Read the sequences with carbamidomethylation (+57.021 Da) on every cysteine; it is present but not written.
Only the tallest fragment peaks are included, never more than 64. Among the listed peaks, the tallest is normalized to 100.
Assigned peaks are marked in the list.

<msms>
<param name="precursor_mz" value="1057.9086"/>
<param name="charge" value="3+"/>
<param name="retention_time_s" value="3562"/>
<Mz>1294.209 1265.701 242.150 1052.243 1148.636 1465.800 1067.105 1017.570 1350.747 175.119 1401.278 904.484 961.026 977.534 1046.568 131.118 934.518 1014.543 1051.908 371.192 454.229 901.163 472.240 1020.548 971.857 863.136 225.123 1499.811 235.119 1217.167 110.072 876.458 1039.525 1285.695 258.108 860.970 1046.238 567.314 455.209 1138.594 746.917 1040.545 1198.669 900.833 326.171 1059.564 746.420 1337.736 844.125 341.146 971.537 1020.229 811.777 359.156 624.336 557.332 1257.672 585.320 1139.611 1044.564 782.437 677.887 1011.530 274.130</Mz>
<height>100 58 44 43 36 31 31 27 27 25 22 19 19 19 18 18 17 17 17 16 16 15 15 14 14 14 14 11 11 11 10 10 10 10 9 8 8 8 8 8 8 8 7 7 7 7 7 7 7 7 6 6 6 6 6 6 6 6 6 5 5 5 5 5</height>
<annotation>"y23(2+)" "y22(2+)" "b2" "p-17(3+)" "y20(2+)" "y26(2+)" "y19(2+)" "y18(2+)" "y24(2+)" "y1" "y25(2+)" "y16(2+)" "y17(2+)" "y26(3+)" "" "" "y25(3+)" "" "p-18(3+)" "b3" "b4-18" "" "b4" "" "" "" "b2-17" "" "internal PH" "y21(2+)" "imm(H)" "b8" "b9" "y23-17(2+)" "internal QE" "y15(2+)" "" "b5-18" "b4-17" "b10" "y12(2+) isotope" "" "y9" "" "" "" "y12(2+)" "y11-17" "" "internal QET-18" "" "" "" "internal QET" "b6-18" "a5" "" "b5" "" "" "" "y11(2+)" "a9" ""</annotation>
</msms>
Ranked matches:
1) LQETLGPHYVLLSSAAHGVLYMSLFIRR [very high, 99%]
Molecular formula: C146H231N39O38S; Backbone bonds with an ion: 16 of 27; From protein: Phosphatidylinositol polyphosphate 5-phosphatase type IV (INPP5E, Q9NRR6); Position in protein: 352-379; Taxon: Homo sapiens; Precursor neutral mass: 3170.704 Da; Residues the ladder does not order: L1-Q2, S14-A16, G18-V19, L20-R27

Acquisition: The material is from Homo sapiens. Proteolytic enzyme: trypsin. Ion dissociation was performed by HCD.